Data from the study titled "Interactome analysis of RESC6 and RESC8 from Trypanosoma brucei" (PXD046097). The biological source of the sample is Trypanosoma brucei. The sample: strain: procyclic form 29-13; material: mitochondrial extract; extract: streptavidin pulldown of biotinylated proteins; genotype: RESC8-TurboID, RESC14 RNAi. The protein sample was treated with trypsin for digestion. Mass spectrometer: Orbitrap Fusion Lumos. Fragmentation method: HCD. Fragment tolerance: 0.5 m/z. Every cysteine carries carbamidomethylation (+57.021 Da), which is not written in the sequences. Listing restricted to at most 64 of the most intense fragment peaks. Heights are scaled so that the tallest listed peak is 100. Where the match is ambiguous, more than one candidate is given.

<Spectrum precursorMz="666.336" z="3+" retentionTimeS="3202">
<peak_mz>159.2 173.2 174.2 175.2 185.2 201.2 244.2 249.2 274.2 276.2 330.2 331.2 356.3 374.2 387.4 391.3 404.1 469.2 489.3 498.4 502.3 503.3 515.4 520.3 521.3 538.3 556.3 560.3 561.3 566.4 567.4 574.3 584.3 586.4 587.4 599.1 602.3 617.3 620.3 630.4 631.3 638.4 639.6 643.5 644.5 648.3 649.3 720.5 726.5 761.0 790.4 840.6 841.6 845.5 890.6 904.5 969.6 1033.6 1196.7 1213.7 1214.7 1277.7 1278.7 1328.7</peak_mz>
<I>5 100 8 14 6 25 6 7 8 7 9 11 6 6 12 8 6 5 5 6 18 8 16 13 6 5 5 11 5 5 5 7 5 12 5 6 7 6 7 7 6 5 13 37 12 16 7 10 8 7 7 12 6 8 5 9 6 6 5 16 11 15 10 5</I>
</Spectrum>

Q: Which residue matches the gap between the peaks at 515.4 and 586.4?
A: Observed difference: 71.0. Matching residue: alanine (A). Residue mass: 71.0.

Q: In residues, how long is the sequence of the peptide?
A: Length: 17 residues.

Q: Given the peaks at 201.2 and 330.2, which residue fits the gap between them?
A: The step is 129.0; glutamate (E) has residue mass 129.0 and matches it.

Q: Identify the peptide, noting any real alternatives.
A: SIEFKDPFENM[Oxidation]GAQLVR [99%]

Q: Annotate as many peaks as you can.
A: [(173.2, "a2"), (175.2, "y1"), (201.2, "b2"), (274.2, "y2"), (330.2, "b3"), (387.4, "y3"), (498.4, "y4-NH3"), (515.4, "y4"), (538.3, "b9-H2O++"), (586.4, "y5"), (630.4, "y11-H2O++"), (639.6, "y11++"), (643.5, "y6"), (644.5, "y6 13C"), (720.5, "b6"), (761.0, "y13++"), (790.4, "y7"), (904.5, "y8"), (1033.6, "y9"), (1277.7, "y11"), (1278.7, "y11 13C")]

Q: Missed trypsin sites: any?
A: Count: 1. Location: after K5.

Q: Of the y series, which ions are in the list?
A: y1, y2, y3, y4, y5, y6, y7, y8, y9, y11 and y13.